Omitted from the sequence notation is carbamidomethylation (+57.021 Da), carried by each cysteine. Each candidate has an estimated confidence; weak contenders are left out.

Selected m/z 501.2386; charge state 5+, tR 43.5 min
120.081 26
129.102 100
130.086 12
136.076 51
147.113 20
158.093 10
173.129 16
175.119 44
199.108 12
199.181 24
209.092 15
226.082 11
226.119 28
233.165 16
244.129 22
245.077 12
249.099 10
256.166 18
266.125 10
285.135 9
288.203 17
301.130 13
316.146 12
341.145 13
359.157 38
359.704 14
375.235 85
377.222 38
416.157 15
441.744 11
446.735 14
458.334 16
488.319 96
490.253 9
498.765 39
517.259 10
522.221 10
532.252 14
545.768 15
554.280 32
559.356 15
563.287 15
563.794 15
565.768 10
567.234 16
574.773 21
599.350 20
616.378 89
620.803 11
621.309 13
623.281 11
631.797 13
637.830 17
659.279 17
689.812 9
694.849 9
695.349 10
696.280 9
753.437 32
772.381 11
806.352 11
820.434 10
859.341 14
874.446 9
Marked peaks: 175.119 is y1 | 288.203 is y2 | 375.235 is y3 | 488.319 is y4 | 616.378 is y5 | 753.437 is y6 | 377.222 is y6²⁺ | 441.744 is y7²⁺ | 498.765 is y8²⁺ | 563.287 is y9²⁺ | 620.803 is y10²⁺ | 244.129 is b2 | 359.157 is b3 | 522.221 is b4 | 659.279 is b5 | 806.352 is b6 | 517.259 is b8²⁺ | 574.773 is b9²⁺ | 631.797 is b10²⁺ | 158.093 is y1-NH3 | 599.350 is y5-NH3 | 490.253 is y8-NH3²⁺ | 554.280 is y9-H2O²⁺ | 226.119 is b2-H2O | 341.145 is b3-H2O | 565.768 is b9-H2O²⁺ | 623.281 is b10-NH3²⁺ | 245.077 is int DE | 266.125 is int HQ | 285.135 is int HF | 301.130 is int YH | 416.157 is int DYH | 120.081 is imm F | 136.076 is imm Y | 563.794 is y9²⁺ M+1 | 621.309 is y10²⁺ M+1
Sequences that fit:
1. DKDYHFKVDNDENEHQLSLR [almost certain, 99%]
Mods: none
Theoretical neutral mass: 2501.1571 Da
Mass error: -0.2 ppm
Cleavages seen: 17 of 19
From protein: Nucleophosmin (NPM1, P06748)
Species: Homo sapiens
Observed mass: 2501.157 Da

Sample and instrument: Sample: Homo sapiens. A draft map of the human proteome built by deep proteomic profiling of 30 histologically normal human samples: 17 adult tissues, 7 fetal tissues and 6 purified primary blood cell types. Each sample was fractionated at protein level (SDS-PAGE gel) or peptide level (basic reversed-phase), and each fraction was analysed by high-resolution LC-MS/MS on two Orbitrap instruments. Sample conditions: clinical group: histologically normal; time: fetal; material: liver; extract: basic reversed-phase peptide fractionation; method: basic reversed-phase fractionation, LTQ Orbitrap Elite; fraction: 21. Precursors were fragmented using HCD.